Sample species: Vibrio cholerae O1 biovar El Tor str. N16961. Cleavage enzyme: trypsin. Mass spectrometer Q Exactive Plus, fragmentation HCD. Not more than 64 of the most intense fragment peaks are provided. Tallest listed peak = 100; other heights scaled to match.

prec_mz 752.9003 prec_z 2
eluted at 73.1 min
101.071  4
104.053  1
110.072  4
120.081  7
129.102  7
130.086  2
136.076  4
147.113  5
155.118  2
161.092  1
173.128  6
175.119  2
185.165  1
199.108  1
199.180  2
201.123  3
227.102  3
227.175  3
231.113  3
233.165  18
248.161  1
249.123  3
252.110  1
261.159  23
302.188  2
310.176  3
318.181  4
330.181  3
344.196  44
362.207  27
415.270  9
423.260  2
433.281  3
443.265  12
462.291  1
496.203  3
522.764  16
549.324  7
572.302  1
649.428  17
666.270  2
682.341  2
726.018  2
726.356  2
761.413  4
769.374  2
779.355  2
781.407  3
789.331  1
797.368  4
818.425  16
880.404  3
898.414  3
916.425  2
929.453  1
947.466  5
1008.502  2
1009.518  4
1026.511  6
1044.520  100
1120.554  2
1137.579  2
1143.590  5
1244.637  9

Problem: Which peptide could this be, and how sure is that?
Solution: IFTVPEGPDSTLTK, confident, 99%

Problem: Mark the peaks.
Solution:
y10: 1044.520
b3-18: 344.196
b3: 362.207
b2: 261.159
a2: 233.165
y8: 818.425
y10(2+): 522.764
b4-18: 443.265
y12: 1244.637
immonium F: 120.081
y5: 549.324
y1-18: 129.102
internal TV-28: 173.128
y10-18: 1026.511
y11: 1143.590
y9: 947.466
y1: 147.113
internal FT-18: 231.113
internal TV: 201.123
internal PEGPD: 496.203
internal FT: 249.123
internal PE: 227.102
y1-17: 130.086
y4: 462.291
y9-18: 929.453
internal PE-28: 199.108
y11(2+): 572.302
y2: 248.161

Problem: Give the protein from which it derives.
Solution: Glutamate decarboxylase, putative (VC_1149, Q9KSV7), residues 18 to 31.

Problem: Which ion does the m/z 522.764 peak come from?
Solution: The ion at m/z 522.764 is y10(2+), corresponding to the last 10 residues (PEGPDSTLTK), charge 2+.

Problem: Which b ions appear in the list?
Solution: b2 and b3.

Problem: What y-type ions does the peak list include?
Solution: y1, y2, y4, y5, y8, y9, y10, y11 and y12.